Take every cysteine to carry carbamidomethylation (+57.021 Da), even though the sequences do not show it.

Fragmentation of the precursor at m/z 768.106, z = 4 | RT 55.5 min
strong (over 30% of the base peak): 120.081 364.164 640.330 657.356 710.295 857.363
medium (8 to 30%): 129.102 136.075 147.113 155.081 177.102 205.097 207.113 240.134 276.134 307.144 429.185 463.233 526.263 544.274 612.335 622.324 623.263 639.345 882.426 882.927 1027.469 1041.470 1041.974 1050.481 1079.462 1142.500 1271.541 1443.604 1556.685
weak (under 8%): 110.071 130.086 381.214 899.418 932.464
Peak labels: {"147.11": "y1", "307.14": "y2", "364.16": "y3", "463.23": "y4", "623.26": "y5", "710.30": "y6", "857.36": "y7", "429.19": "y7²⁺", "1027.47": "y9", "1142.50": "y10", "1271.54": "y11", "1079.46": "y18²⁺", "544.27": "b5", "657.36": "b6", "1050.48": "b19²⁺", "129.10": "y1-H2O", "130.09": "y1-NH3", "240.13": "b2-NH3", "120.08": "b2-H2O²⁺", "526.26": "b5-H2O", "639.35": "b6-H2O", "640.33": "b6-NH3", "1041.47": "b19-H2O²⁺", "1041.97": "b19-NH3²⁺", "155.08": "int PG", "136.08": "imm. Y"}
Putative IDs:
  QKGTEIPGTGEYDKFFEDGIFSCVGCK 99%
Chemical formula: C135H201N33O45S2
Theoretical neutral mass: 3068.3896 Da
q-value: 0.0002
Neutral mass: 3068.395 Da
Residues the ladder does not order: Q1-E5, P7-T9, G10-F16

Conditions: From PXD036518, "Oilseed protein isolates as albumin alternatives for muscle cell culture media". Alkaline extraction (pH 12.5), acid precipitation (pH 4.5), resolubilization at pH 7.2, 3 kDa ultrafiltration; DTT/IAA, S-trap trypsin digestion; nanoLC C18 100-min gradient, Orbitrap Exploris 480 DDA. Sample details: organism: Brassica napus; material: rapeseed protein isolate; extract: alkaline extraction, acid precipitation, soluble at pH 7.2, ultrafiltration 3 kDa. Enzymatic digestion was performed using trypsin. MS instrument: Orbitrap Exploris 480 | fragmentation: HCD.